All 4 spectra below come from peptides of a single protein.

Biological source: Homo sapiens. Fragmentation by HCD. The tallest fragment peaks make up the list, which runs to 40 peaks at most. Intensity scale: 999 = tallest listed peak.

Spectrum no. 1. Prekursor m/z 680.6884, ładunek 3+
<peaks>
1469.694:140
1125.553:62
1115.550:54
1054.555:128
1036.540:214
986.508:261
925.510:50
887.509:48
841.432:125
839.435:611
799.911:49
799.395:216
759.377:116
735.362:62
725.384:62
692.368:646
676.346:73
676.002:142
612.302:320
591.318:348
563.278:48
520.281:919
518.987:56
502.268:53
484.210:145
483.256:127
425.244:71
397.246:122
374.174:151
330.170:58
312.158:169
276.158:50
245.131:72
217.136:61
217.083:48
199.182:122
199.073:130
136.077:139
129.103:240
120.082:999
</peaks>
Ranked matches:
1) ESIIKPEQEFFTAPFEK, 99%
Interpreted peaks:
mz,ion
120.082,imm(F)
129.103,y1-H2O
199.073,b2-H2O
217.083,b2
217.136,internal-PF-CO
245.131,internal-PF
276.158,y2
312.158,b3-H2O
330.170,b3
374.174,internal-PFE
425.244,b4-H2O
483.256,internal-KPEQ
484.210,internal-PEQE
502.268,y4-H2O
520.281,y4
591.318,y5
692.368,y6
735.362,y12^2
799.395,y13^2
839.435,y7
925.510,b8
986.508,y8
1036.540,b9-H2O
1054.555,b9
1115.550,y9
1469.694,y12

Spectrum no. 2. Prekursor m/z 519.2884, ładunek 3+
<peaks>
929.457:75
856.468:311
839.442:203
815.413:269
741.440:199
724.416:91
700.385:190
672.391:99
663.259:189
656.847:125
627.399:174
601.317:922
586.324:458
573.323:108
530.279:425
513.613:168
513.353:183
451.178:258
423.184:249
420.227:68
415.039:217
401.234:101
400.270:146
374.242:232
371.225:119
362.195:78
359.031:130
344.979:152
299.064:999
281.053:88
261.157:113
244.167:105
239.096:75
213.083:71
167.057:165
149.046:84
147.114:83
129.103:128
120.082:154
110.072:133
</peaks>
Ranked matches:
1) RMIEAVDNNLRPK, 99%
Interpreted peaks:
mz,ion
129.103,y1-H2O
147.114,y1
244.167,y2
371.225,y6^2
400.270,y3
401.234,b3
420.227,y7-NH3^2
513.353,y4
513.613,precursor-NH3^3
530.279,b4
573.323,a5
601.317,b5
627.399,y5
656.847,b11^2
672.391,a6
700.385,b6
724.416,y6-NH3
741.440,y6
815.413,b7
839.442,y7-NH3
856.468,y7
929.457,b8

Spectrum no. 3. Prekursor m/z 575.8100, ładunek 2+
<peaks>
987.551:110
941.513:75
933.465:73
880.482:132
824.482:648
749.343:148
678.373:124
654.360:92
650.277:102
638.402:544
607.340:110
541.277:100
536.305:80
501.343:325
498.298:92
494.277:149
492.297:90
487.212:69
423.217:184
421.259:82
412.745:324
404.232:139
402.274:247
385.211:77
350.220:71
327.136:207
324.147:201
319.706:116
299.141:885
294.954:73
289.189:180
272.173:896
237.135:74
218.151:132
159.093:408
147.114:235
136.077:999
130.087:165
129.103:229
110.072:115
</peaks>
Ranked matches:
1) YYWHVIAAK, 99%
Interpreted peaks:
mz,ion
110.072,imm(H)
129.103,y1-H2O
130.087,y1-NH3
136.077,imm(Y)
147.114,y1
159.093,imm(W)
218.151,y2
237.135,internal-HV
289.189,y3
299.141,a2
319.706,y6^2
324.147,internal-WH
327.136,b2
350.220,internal-HVI
402.274,y4
404.232,y7-NH3^2
412.745,y7^2
421.259,internal-HVIA
423.217,internal-WHV
487.212,internal-YWH
494.277,y8^2
501.343,y5
536.305,internal-WHVI
638.402,y6
650.277,b4
749.343,b5
824.482,y7
933.465,b7
987.551,y8

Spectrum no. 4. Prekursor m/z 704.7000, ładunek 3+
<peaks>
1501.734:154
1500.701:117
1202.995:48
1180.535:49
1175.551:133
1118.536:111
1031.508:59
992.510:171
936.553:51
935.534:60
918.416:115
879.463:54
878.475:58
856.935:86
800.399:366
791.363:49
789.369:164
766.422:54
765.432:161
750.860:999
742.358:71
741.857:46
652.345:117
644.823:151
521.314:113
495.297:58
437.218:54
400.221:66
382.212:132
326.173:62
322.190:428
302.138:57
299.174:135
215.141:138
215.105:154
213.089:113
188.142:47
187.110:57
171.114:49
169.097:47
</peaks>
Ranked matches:
1) LGQTIVPDLGSLESQHDFR, 99%
Interpreted peaks:
mz,ion
171.114,b2
213.089,internal-PD
215.141,internal-TI
299.174,b3
322.190,y2
326.173,internal-PDL
382.212,b4-H2O
400.221,b4
437.218,y3
495.297,b5-H2O
644.823,y11^2
741.857,y13-H2O^2
742.358,y13-NH3^2
750.860,y13^2
789.369,y6
800.399,y14^2
856.935,y15^2
918.416,y7
1031.508,y8
1118.536,y9
1175.551,y10
1500.701,y13

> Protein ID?
Anoctamin-6 (ANO6, Q4KMQ2).

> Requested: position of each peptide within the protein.
LGQTIVPDLGSLESQHDFR (28-46), ESIIKPEQEFFTAPFEK (172-188), YYWHVIAAK (826-834), RMIEAVDNNLRPK (896-908).

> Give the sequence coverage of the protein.
58 of its 910 residues (6%).